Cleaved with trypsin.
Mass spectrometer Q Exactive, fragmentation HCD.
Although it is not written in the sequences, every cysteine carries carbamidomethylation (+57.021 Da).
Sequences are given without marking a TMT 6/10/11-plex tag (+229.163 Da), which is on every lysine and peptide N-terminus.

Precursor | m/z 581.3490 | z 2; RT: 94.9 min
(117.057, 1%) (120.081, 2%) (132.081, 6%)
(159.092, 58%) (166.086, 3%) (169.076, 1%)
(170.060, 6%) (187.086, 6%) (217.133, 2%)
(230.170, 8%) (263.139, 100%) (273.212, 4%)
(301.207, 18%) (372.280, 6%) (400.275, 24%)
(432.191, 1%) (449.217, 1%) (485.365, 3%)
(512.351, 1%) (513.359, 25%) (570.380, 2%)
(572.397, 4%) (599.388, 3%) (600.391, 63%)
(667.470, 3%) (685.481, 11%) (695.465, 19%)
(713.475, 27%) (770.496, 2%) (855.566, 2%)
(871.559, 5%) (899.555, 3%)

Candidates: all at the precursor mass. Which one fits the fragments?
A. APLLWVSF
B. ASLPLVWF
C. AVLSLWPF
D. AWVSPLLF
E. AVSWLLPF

Candidate C. Matches among the b and y ions: 2 for A, 2 for B, 9 for C, 2 for D and 5 for E.

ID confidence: 99%
Peak annotations: 120.081 [imm F], 159.092 [imm W], 166.086 [y1+], 230.170 [cleaved tag], 263.139 [y2+], 273.212 [a1+], 301.207 [b1+], 372.280 [a2+], 400.275 [b2+], 449.217 [y3+], 485.365 [a3+], 513.359 [b3+], 572.397 [a4+], 600.391 [b4+], 685.481 [a5+], 695.465 [b5-H2O+], 713.475 [b5+], 871.559 [a6+], 899.555 [b6+]